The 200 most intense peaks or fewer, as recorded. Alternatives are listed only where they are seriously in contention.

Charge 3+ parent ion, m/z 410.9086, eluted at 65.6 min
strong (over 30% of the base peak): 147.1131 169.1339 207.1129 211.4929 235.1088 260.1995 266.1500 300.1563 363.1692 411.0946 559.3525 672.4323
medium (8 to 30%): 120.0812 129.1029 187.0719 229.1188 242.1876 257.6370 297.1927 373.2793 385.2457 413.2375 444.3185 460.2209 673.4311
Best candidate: SFQPVIDAIIK
Confidence: 0.99
Modified residues: none; Formula: C58H95N13O16; Theoretical neutral mass: 1229.7020 Da; Precursor mass error: +1.6 ppm; Bond coverage: 9 of 10; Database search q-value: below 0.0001; Protein: Polyribonucleotide nucleotidyltransferase (pnp, Q57A96); Taxon: Brucella abortus; Observed mass: 1229.704 Da; Order not shown by the fragments: S1-F2
Annotated peaks: [(147.1131, "y1 +K"), (260.1995, "y2 +I"), (373.2793, "y3 +I"), (444.3185, "y4 +A"), (559.3525, "y5 +D"), (672.4323, "y6 +I"), (235.1088, "b2 +SF"), (363.1692, "b3 +Q"), (460.2209, "b4 +P"), (129.1029, "y1-H2O"), (242.1876, "y2-H2O"), (207.1129, "a2"), (187.0719, "int. DA"), (229.1188, "int. ID"), (300.1563, "int. IDA"), (120.0812, "imm(F)"), (673.4311, "y6 13C")]

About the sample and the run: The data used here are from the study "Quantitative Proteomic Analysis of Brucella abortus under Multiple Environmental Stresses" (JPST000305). Sample species: Brucella abortus. The sample: strain: 104-M; material: cells. The peptides come from proteins digested with trypsin. MS instrument: Q Exactive.